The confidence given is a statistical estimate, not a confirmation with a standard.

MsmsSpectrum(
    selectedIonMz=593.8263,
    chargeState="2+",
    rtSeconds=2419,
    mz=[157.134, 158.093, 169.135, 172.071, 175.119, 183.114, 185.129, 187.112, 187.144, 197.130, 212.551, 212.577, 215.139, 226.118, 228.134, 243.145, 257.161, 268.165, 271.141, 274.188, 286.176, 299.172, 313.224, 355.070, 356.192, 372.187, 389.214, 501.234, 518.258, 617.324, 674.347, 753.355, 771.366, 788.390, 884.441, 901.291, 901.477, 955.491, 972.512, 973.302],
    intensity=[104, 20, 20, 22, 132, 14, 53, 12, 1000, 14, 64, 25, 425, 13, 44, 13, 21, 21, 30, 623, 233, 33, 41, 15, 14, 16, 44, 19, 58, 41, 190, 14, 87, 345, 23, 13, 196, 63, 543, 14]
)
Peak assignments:
y1 +R: 175.119
y2 +V: 274.188
y3 +D: 389.214
y4 +E: 518.258
y5 +V: 617.324
y6 +G: 674.347
y7 +N: 788.390
y8 +L: 901.477
y9 +A: 972.512
b2 +TI: 215.139
b3 +A: 286.176
y1-17: 158.093
y2-17: 257.161
y3-17: 372.187
y4-17: 501.234
y7-17: 771.366
y8-17: 884.441
y9-17: 955.491
b2-18: 197.130
b3-18: 268.165
a2: 187.144
int IA-28: 157.134
int NG: 172.071
int IA: 185.129
int LN: 228.134
int NGV: 271.141
int ALN: 299.172
int ALNG: 356.192
Potential peptides:
1) TIALNGVEDVR: 0.99
Modified residues: none
Elemental formula: C50H87N15O18
Theoretical neutral mass: 1185.6354 Da
Precursor neutral mass: 1185.638 Da

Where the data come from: The biological source of the sample is Homo sapiens. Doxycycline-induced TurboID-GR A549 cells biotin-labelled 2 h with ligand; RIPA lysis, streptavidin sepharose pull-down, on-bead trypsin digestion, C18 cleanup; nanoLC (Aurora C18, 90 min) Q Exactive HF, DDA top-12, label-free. Sample conditions: strain: A549; material: cells; extract: streptavidin pull-down of biotinylated proteins. Protein digestion was performed with trypsin. Note that the data were acquired on Q Exactive HF with HCD fragmentation.